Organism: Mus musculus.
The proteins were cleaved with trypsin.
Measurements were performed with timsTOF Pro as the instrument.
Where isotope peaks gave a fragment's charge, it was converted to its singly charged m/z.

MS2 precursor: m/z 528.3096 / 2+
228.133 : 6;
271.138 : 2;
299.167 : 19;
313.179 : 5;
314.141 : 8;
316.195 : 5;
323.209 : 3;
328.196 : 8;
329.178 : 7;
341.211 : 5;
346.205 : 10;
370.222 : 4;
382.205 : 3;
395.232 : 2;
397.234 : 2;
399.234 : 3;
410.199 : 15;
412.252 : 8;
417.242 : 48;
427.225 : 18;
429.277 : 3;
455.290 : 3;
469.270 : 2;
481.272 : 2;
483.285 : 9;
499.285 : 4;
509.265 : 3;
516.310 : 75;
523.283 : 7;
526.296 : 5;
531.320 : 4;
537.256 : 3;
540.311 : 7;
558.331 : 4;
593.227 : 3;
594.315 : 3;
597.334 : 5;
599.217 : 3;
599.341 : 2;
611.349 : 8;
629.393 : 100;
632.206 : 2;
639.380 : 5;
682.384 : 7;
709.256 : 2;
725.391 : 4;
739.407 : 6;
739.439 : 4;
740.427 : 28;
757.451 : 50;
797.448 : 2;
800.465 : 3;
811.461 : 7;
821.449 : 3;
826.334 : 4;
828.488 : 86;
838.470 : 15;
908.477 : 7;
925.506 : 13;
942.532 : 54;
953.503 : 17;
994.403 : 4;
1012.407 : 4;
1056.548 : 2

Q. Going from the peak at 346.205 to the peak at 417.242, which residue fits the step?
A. The gap amounts to 71.037; the matching residue is alanine (A) at residue mass 71.037.

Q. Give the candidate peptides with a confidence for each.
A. INAQIVAQAK
ID confidence: 0.99
Not ruled out: -

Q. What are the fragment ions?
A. 228.133 = b2; 271.138 = internal AQA; 299.167 = b3; 314.141 = internal NAQ; 328.196 = y3-H2O; 329.178 = y3-NH3; 346.205 = y3; 399.234 = y4-H2O; 410.199 = b4-NH3; 412.252 = internal AQIV; 417.242 = y4; 427.225 = b4; 499.285 = y5-NH3; 516.310 = y5; 523.283 = b5-NH3; 540.311 = b5; 629.393 = y6; 639.380 = b6; 740.427 = y7-NH3; 757.451 = y7; 811.461 = y8-NH3; 821.449 = b8-NH3; 828.488 = y8; 838.470 = b8; 925.506 = y9-NH3; 942.532 = y9

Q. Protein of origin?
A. Phosphoglycerate kinase 2 (Pgk2, P09041), residues 323 to 332.